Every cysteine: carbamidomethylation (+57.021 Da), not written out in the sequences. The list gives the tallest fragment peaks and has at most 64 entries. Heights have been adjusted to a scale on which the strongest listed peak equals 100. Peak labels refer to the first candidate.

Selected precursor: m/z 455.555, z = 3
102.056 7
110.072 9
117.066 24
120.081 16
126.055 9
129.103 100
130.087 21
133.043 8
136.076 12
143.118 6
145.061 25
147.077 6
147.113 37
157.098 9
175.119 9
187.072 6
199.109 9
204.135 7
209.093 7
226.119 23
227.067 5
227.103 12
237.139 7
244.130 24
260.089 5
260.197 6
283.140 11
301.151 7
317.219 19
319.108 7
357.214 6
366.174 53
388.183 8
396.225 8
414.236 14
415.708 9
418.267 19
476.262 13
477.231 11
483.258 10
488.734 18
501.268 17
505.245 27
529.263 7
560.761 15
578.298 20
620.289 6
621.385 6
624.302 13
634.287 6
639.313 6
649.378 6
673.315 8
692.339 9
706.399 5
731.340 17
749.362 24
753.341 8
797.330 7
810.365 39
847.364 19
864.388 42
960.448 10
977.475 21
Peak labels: y1-H2O = 129.103, y8 = 864.388, y1 = 147.113, b2 = 145.061, y7 = 749.362, a2 = 117.066, int DK = 244.130, y1-NH3 = 130.087, y9 = 977.475, y5 = 578.298, y3 = 317.219, y4 = 418.267, y8-NH3 = 847.364, b5 = 501.268, int GDKI = 414.236, b5-H2O = 483.258, y9-NH3 = 960.448, y6 = 692.339, immonium C(cam) = 133.043, b7 = 673.315, b4 = 388.183, int CTG = 319.108, int GDK = 301.151, int DKI = 357.214, y2 = 260.197, y12++ = 639.313, b3 = 260.089
Best match: SGDKIN(deam)GNCTGIK
Confidence in the match: 0.99
Formula: C54H93N17O22S
Calculated mass: 1363.6402 Da
Cleavages seen: 12 of 12
Neutral mass: 1363.643 Da

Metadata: This sample is of Homo sapiens origin. These are HCD spectra.